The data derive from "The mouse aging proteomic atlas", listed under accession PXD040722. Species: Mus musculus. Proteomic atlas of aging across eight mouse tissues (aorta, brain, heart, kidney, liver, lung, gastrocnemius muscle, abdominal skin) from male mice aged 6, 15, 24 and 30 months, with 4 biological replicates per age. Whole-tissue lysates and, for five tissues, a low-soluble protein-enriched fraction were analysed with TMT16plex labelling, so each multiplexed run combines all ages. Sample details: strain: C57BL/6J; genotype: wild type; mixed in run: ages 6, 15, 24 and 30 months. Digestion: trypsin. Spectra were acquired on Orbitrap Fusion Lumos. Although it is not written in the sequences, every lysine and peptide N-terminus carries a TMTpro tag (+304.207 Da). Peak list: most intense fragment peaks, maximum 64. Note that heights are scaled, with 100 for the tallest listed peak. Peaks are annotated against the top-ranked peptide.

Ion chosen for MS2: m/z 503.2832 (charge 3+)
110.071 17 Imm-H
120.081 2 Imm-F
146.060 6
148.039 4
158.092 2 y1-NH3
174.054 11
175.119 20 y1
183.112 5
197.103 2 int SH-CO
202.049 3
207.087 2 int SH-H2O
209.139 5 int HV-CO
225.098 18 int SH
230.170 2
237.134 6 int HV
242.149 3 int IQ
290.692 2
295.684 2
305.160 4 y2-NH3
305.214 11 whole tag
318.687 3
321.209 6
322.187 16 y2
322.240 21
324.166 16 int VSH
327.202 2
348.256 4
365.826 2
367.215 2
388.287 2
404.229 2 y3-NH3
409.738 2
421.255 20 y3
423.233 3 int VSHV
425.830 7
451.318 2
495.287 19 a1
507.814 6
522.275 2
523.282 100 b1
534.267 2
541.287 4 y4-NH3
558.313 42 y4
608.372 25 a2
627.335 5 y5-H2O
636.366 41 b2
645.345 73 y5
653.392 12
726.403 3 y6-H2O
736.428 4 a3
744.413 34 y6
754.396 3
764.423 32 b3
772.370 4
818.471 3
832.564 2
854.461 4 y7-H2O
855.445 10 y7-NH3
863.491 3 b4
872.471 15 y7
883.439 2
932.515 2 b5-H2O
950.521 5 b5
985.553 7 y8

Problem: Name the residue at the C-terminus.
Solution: Arginine, i.e. R.

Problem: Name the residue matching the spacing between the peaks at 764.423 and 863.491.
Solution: Difference 99.068, in line with valine (V) (residue mass 99.068).

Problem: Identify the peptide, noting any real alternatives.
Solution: W[+31.9898]IQVSHVFR, probability 0.90

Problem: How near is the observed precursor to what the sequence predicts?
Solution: Calculated m/z 503.2829 implies an error of +0.7 ppm.

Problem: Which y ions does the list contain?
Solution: y1, y2, y3, y4, y5, y6, y7 and y8.

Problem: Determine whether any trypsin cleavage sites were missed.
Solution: No.

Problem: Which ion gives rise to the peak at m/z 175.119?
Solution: m/z 175.119 is y1: the last residue (R), charge 1+.